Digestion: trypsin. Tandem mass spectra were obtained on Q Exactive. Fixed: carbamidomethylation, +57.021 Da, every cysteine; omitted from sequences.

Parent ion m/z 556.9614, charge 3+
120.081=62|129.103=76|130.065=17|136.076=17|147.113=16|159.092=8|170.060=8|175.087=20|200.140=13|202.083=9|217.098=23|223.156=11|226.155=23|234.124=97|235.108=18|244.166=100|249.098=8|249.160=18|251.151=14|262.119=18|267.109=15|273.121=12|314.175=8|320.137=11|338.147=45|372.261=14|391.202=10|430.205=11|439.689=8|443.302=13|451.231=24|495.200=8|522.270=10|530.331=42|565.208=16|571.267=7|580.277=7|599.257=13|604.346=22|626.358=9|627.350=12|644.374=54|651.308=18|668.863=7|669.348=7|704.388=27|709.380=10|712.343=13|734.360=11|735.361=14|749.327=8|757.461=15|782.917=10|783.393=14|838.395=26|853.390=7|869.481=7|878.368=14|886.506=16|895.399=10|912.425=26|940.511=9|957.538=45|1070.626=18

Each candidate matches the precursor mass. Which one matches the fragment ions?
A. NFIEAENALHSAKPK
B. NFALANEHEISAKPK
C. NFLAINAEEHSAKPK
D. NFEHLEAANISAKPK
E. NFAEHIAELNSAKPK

E - NFAEHIAELNSAKPK.

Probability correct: 0.99
Fragment assignments:
m/z 120.08: Imm-F
m/z 129.10: y1-H2O
m/z 147.11: y1
m/z 200.14: int. AK
m/z 202.08: int. NS
m/z 223.16: int. HI-CO
m/z 226.16: y2-H2O
m/z 234.12: a2
m/z 244.17: y2
m/z 249.10: int. EH-H2O
m/z 251.15: int. HI
m/z 262.12: b2
m/z 267.11: int. EH
m/z 273.12: int. NSA
m/z 314.18: y6-NH3++
m/z 320.14: int. AEH-H2O
m/z 338.15: int. AEH
m/z 372.26: y3
m/z 443.30: y4
m/z 451.23: int. AEHI
m/z 530.33: y5
m/z 571.27: a5
m/z 599.26: b5
m/z 604.35: y11++
m/z 626.36: y6-H2O
m/z 627.35: y6-NH3
m/z 644.37: y6
m/z 668.86: y12++
m/z 704.39: y13++
m/z 712.34: b6
m/z 757.46: y7
m/z 869.48: y8-NH3
m/z 886.51: y8
m/z 895.40: b8-NH3
m/z 912.43: b8
m/z 940.51: y9-NH3
m/z 957.54: y9
m/z 1070.63: y10